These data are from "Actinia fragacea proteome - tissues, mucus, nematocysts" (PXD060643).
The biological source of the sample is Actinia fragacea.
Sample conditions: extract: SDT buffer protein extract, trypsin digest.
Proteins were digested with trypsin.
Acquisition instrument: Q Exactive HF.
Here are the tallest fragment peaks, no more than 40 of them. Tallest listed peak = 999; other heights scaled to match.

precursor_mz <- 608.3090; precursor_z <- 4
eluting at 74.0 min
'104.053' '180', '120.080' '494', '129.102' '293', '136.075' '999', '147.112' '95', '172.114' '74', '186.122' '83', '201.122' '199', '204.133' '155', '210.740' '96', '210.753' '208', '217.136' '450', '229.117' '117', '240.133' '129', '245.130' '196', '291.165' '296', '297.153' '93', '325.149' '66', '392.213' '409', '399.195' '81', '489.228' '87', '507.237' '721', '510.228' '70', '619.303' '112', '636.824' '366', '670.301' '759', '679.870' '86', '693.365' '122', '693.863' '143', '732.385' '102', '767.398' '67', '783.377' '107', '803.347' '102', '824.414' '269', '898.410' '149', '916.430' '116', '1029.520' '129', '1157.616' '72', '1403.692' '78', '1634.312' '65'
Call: MIEKDDALLKDIFDLYDTSGK
P(correct): 99%
PTMs: none
Elemental formula: C108H172N24O37S
Calculated monoisotopic mass: 2429.2036 Da
Backbone bonds with an ion: 14 of 20
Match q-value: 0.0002
Neutral mass: 2429.207 Da
Stretches of unproven order: M1-I2, E3-L8
Peak labels: 147.112 (y1), 204.133 (y2), 291.165 (y3), 392.213 (y4), 507.237 (y5), 670.301 (y6), 783.377 (y7), 898.410 (y8), 245.130 (b2), 916.430 (b8), 1029.520 (b9), 1157.616 (b10), 636.824 (b11++), 693.365 (b12++), 824.414 (b14++), 129.102 (y1-H2O), 186.122 (y2-H2O), 489.228 (y5-H2O), 217.136 (a2), 201.122 (internal DI-CO), 229.117 (internal DI), 104.053 (imm. M), 120.080 (imm. F), 136.075 (imm. Y), 693.863 (b12++ isotope)